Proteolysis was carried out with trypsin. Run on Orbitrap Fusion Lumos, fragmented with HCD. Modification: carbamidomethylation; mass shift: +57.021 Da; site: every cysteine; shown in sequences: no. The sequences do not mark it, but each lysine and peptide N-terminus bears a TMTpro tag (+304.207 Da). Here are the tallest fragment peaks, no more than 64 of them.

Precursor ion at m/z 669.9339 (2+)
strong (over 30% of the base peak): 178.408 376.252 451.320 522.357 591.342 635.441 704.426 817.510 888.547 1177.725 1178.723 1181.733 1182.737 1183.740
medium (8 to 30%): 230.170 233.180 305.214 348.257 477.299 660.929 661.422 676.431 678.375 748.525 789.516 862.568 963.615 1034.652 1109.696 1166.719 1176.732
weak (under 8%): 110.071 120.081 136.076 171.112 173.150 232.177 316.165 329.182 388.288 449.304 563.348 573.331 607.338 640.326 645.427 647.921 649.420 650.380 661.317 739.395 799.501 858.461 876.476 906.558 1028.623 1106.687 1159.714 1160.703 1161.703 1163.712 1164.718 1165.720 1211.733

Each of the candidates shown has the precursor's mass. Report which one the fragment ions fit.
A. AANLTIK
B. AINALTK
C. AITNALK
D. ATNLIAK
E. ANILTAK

ATNLIAK, listed as D.

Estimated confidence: 99%
Annotated peaks: 522.357 = y2, 704.426 = b4, 817.510 = b5, 451.320 = y1, 888.547 = b6, 376.252 = b1, 635.441 = y3, 591.342 = b3, 963.615 = y6, 661.422 = precursor-NH3^2+, 305.214 = cleaved tag, 676.431 = a4, 477.299 = b2, 748.525 = y4, 862.568 = y5, 660.929 = precursor-H2O^2+, 789.516 = a5, 348.257 = a1, 563.348 = a3, 573.331 = b3-H2O, 329.182 = int(TNL), 449.304 = a2, 799.501 = b5-H2O